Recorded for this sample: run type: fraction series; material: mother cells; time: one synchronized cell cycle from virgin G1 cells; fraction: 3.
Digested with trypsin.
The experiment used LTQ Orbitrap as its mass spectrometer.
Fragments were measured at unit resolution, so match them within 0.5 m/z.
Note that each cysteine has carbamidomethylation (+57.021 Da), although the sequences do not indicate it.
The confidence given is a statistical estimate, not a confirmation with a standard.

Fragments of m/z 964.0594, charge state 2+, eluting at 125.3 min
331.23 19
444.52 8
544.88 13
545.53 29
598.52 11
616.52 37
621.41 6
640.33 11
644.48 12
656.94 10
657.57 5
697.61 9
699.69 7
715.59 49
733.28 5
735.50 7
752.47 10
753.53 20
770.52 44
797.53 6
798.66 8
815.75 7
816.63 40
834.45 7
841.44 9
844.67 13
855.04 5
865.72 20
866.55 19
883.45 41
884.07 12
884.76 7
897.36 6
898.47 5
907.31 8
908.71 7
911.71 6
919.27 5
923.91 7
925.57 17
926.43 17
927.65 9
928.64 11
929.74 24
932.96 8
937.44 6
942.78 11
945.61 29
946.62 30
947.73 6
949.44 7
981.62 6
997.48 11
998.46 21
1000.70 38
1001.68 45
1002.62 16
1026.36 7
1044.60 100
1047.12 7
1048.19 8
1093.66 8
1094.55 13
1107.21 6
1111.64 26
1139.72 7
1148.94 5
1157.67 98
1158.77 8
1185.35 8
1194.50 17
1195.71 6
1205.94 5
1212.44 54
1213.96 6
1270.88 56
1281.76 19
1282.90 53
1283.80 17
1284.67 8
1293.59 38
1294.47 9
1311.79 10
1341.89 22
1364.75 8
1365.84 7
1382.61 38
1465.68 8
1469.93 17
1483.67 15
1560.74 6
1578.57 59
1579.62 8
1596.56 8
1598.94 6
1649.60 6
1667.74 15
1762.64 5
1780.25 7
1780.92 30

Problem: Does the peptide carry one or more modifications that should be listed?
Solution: No reportable modification.

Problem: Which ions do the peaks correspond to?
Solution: 331.23 -> y3+, 444.52 -> y4+, 545.53 -> y5+, 616.52 -> y6+, 715.59 -> y7+, 816.63 -> y8+, 929.74 -> y9+, 1044.60 -> y10+, 1157.67 -> y11+, 1270.88 -> y12+, 1341.89 -> y13+, 1469.93 -> y14+, 735.50 -> y14++, 1598.94 -> y15+, 907.31 -> y17++, 657.57 -> b6+, 770.52 -> b7+, 883.45 -> b8+, 998.46 -> b9+, 1111.64 -> b10+, 1212.44 -> b11+, 1311.79 -> b12+, 1382.61 -> b13+, 1483.67 -> b14+, 1667.74 -> b16+, 1780.92 -> b17+, 598.52 -> y6-H2O+, 697.61 -> y7-H2O+, 798.66 -> y8-H2O+, 911.71 -> y9-H2O+, 1139.72 -> y11-H2O+, 640.33 -> b6-NH3+, 752.47 -> b7-H2O+, 753.53 -> b7-NH3+, 865.72 -> b8-H2O+, 981.62 -> b9-NH3+, 1093.66 -> b10-H2O+, 1094.55 -> b10-NH3+, 1364.75 -> b13-H2O+, 1158.77 -> y11+ iso1

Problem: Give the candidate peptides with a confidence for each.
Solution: NLTEQAIIDLTVATIAIK (near certain)

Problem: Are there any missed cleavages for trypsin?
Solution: Missed sites: 0.

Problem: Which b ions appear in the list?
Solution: b6, b7, b8, b9, b10, b11, b12, b13, b14, b16 and b17.

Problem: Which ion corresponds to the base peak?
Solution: That peak, m/z 1044.60, is y10+: the last 10 residues (DLTVATIAIK), charge 1+.